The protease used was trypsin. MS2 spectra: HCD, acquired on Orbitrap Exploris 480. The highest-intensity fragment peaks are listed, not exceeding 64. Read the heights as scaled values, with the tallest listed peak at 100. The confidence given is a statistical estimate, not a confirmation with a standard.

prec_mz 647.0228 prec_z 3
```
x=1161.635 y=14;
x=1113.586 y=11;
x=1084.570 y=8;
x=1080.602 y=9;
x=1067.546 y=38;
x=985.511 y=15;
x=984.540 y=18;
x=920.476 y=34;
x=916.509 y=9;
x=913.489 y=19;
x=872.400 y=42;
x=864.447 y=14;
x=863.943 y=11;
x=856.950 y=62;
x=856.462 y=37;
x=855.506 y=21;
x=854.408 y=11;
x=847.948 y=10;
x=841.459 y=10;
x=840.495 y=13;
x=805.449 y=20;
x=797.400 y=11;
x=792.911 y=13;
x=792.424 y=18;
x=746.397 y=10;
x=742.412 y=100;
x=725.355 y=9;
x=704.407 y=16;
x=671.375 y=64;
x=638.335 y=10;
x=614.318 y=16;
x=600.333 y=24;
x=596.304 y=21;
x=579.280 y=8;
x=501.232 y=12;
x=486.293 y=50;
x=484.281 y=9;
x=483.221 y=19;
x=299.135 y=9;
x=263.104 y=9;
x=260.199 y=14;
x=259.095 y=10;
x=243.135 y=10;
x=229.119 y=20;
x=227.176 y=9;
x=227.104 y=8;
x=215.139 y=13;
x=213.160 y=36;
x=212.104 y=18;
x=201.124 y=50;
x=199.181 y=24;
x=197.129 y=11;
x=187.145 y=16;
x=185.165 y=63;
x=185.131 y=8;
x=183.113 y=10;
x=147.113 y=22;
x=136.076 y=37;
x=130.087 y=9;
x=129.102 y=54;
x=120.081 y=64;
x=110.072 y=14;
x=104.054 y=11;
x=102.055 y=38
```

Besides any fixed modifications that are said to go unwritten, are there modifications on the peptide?
None to report.

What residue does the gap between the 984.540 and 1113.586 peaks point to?
The spacing of 129.046 matches glutamate (E), whose residue mass is 129.043.

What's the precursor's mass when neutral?
The m/z less the proton mass (1.00728), all multiplied by 3, is 1938.047 Da.

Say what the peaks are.
102.055 = immonium E; 129.102 = y1-H2O; 130.087 = y1-NH3; 147.113 = y1; 185.165 = a2; 213.160 = b2; 260.199 = y2; 299.135 = int PNS; 486.293 = y4; 501.232 = int PNSTT; 600.333 = y5; 614.318 = int PNSTTL; 671.375 = y6; 742.412 = y7; 855.506 = y8; 863.943 = y16++; 864.447 = y16++ 13C; 913.489 = y17++; 984.540 = y9; 1067.546 = b10-NH3; 1084.570 = b10; 1113.586 = y10

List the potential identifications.
IVPNSTTLEEIAANPEIK
Certainty: 0.99

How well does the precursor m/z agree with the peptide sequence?
Expected m/z 647.0176; deviation +8.0 ppm.

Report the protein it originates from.
GMP synthase [glutamine-hydrolyzing] subunit A (guaAA, Q6LXA7, Methanococcus maripaludis), residues 28 to 45.

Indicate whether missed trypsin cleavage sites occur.
No site was missed.

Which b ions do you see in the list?
b2 and b10.